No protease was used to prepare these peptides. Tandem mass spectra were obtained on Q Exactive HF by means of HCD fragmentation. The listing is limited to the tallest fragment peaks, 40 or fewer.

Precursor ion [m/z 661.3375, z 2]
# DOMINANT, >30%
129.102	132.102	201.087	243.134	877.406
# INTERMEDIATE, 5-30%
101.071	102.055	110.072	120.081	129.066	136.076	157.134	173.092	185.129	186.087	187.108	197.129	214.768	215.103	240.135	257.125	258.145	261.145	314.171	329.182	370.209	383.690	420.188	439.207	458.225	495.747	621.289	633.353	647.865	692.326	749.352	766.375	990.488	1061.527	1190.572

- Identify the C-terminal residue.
  L/I, leucine or isoleucine.

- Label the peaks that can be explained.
  immonium Q 101.071, immonium E 102.055, int AG 129.066, y1 132.102, immonium Y 136.076, int LA-CO 157.134, int EA-CO 173.092, int LA 185.129, int GQ 186.087, int EA 201.087, b2-H2O 240.135, y2-H2O 243.134, int AGQ 257.125, b2 258.145, y2 261.145, y3-H2O 314.171, b3 329.182, int AGQL 370.209, int YAGQ 420.188, b8++ 439.207, b4 458.225, b9++ 495.747, b5 621.289, b6 692.326, b7 749.352, b8 877.406, b9 990.488, b10 1061.527, b11 1190.572

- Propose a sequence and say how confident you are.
  KEAEYAGQLAEL (confidence 0.99)